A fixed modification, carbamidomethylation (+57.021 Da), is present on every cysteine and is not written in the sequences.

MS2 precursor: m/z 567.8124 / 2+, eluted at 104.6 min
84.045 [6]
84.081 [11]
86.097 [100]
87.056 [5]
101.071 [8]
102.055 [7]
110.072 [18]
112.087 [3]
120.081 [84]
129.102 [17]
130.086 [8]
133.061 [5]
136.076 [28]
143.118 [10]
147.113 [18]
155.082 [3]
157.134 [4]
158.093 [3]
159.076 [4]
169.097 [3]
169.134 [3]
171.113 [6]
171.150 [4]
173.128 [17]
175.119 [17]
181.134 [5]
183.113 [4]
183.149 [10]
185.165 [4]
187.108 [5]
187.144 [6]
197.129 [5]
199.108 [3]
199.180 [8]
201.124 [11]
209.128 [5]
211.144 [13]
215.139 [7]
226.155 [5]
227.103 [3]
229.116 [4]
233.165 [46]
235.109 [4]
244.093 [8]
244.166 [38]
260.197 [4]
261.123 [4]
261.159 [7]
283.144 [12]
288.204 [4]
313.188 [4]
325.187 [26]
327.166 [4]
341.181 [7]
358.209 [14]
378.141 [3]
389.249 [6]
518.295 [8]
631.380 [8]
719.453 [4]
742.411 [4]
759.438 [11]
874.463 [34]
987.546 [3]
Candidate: FIDQLETLR [0.99]
Mods: none; Chemical formula: C51H83N13O16; Matched intensity: 51%; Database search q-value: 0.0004; Protein match: Cns1/TTC4 wheel domain-containing protein (ttc-4, Q09974); Residues: 216-224; Species: Caenorhabditis elegans; Measured neutral mass: 1133.610 Da; Order taken from the database: none
Marked peaks: E-H2O immonium (84.045), L/I immonium (86.097), Q immonium (101.071), E immonium (102.055), R-NH3 immonium (112.087), F immonium (120.081), y1-NH3 (158.093), y1 (175.119), int. TL-CO (187.144), int. TL-H2O (197.129), int. TL (215.139), a2 (233.165), int. DQ (244.093), b2 (261.159), y2 (288.204), y3 (389.249), y4 (518.295), y5 (631.380), y6-NH3 (742.411), y6 (759.438), y7 (874.463), y8 (987.546)

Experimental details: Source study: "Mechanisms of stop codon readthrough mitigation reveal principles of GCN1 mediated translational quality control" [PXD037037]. The study's record names Caenorhabditis elegans and Homo sapiens. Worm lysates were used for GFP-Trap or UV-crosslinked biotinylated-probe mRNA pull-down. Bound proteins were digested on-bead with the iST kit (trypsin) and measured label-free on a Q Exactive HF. Digest: trypsin. Tandem mass spectra were obtained on Q Exactive HF by means of HCD fragmentation.